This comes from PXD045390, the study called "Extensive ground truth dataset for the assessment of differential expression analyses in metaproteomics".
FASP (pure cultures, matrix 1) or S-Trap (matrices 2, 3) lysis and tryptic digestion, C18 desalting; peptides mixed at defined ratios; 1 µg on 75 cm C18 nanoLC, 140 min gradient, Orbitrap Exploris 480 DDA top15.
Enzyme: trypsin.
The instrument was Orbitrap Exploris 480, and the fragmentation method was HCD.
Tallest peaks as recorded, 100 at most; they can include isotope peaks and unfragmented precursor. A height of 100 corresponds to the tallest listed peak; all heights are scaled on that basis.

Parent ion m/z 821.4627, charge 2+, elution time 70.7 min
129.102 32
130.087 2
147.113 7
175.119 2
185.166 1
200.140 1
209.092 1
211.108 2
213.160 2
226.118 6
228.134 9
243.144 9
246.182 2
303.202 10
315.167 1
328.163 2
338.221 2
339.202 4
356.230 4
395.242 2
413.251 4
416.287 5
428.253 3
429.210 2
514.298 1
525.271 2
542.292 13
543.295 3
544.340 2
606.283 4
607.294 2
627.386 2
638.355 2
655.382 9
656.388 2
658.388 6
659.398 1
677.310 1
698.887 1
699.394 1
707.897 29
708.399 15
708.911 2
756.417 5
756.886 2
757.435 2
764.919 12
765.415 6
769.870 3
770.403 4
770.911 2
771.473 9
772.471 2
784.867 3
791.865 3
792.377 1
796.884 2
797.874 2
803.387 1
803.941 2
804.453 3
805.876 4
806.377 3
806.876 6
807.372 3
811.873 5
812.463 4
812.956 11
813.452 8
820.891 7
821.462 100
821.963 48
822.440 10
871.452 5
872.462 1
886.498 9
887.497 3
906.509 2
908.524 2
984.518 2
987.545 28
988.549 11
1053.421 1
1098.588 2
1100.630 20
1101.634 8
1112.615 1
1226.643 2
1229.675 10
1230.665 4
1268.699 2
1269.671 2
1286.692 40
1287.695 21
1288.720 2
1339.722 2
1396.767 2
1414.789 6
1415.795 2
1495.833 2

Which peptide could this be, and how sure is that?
{"INKGEITDLNQLGVK": "99%"}

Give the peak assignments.
ion	m/z
y1-H2O	129.102
y1-NH3	130.087
y1	147.113
a2	200.140
b2-NH3	211.108
b2	228.134
NK internal	243.144
y2	246.182
y3	303.202
KGE internal	315.167
b3-H2O	338.221
b3-NH3	339.202
b3	356.230
b4-H2O	395.242
b4	413.251
y4	416.287
KGEI internal	428.253
NKGE internal	429.210
a5	514.298
b5-NH3	525.271
b5	542.292
b5 isotope	543.295
y5	544.340
a6	627.386
b6-NH3	638.355
b6	655.382
b6 isotope	656.388
y6	658.388
y13^2+	707.897
y13^2+ isotope	708.399
b7	756.417
y14^2+	764.919
y14^2+ isotope	765.415
y7	771.473
y7 isotope	772.471
precursor-H2O^2+	812.463
precursor-NH3^2+	812.956
precursor-NH3^2+ isotope	813.452
precursor^2+	821.462
precursor^2+ isotope	821.963
b8	871.452
b8 isotope	872.462
y8	886.498
y8 isotope	887.497
y9	987.545
y9 isotope	988.549
b10	1098.588
y10	1100.630
y10 isotope	1101.634
b11	1226.643
y11	1229.675
y12-NH3	1269.671
y12	1286.692
y12 isotope	1287.695
b12	1339.722
y13	1414.789
y13 isotope	1415.795

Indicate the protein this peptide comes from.
Solute-binding component of ABC transporter (oppA, Q1MDE6, Rhizobium johnstonii), residues 135 to 149; the same sequence is also encoded elsewhere (other genes: 11).